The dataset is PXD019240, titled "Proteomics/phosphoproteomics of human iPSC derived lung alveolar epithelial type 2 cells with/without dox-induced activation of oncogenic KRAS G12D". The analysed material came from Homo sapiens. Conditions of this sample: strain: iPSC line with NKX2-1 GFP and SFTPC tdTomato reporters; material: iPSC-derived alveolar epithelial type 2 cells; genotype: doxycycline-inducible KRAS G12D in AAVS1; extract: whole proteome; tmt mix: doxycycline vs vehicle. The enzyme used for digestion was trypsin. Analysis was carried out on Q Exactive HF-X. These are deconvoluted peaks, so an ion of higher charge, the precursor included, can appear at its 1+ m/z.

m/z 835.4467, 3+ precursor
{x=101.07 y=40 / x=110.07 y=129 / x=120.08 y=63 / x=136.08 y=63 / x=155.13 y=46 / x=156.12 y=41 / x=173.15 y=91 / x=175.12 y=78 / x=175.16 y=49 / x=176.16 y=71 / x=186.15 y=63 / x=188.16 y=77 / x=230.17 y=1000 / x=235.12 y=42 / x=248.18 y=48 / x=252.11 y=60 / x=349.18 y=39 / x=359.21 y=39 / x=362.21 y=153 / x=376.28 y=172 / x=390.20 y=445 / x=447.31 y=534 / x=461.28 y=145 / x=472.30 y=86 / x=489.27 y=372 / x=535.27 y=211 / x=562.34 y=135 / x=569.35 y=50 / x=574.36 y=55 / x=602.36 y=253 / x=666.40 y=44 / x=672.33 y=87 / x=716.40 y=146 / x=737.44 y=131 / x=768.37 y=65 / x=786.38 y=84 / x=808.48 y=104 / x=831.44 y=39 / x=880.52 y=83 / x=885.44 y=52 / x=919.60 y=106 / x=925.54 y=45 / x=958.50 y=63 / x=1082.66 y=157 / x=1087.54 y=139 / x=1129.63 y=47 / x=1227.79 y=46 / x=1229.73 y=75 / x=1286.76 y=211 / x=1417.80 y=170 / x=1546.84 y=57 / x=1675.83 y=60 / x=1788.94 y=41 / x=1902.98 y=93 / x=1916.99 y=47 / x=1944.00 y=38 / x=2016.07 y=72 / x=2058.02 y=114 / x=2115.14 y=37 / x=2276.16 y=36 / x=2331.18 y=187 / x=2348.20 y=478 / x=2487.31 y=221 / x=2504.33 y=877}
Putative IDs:
  [TMT6plex]-C[Carbamidomethyl]VINNQEMGFYK[TMT6plex]DAK[TMT6plex]: 0.99
PTMs: a TMT 6/10/11-plex tag on the N-terminus, carbamidomethylation on C1, a TMT 6/10/11-plex tag on K12 and a TMT 6/10/11-plex tag on K15
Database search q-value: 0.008
Taxon: Homo sapiens
Precursor neutral mass: 2503.318 Da
What each peak is:
ion	m/z
y1	376.28
y2	447.31
y3	562.34
y4	919.60
y5	1082.66
y6	1229.73
y7	1286.76
y8	1417.80
y9	1546.84
y11	1788.94
y12	1902.98
y13	2016.07
y14	2115.14
b1	390.20
b2	489.27
b3	602.36
b4	716.40
b6	958.50
b7	1087.54
b13	2058.02
a1	362.21
a2	461.28
a3	574.36
parent	2504.33
Imm-Q	101.07
Imm-F	120.08
Imm-Y	136.08
tag ion	230.17